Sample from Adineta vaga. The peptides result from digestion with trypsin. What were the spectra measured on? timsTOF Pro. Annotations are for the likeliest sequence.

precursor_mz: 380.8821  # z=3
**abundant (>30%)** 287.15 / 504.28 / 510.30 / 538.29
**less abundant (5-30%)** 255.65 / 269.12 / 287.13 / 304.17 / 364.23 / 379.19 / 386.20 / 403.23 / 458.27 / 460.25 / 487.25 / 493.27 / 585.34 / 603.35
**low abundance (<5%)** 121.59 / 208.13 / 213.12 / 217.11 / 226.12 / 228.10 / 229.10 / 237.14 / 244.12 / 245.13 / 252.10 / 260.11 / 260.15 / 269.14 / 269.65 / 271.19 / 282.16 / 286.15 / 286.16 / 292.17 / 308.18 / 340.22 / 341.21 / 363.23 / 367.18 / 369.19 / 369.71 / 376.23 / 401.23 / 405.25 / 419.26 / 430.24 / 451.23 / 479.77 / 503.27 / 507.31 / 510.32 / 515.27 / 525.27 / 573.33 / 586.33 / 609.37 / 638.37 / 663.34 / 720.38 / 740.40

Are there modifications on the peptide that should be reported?
No, there is none to report.

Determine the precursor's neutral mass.
1139.624 Da, i.e. (m/z − 1.00728) × 3.

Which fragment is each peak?
403.23 y3, 504.28 y4, 603.35 y5, 740.40 y6, 304.17 b2, 401.23 b3, 538.29 b4, 269.65 b4^2, 369.71 b6^2, 286.15 y2-H2O, 287.13 y2-NH3, 386.20 y3-NH3, 487.25 y4-NH3, 585.34 y5-H2O, 286.16 b2-H2O, 287.15 b2-NH3, 720.38 b6-H2O, 510.30 a4

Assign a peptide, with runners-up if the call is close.
FRPHVTVER (confident, 99%)

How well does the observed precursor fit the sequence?
The theoretical value, m/z 380.8806, yields a relative error of +3.9 ppm.

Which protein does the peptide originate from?
Uncharacterized protein (EDS130_LOCUS19195, A0A816BPM1, Adineta ricciae), residues 291 to 299.

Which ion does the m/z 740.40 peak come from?
The identity of the m/z 740.40 peak is y6: the last 6 residues (HVTVER), charge 1+.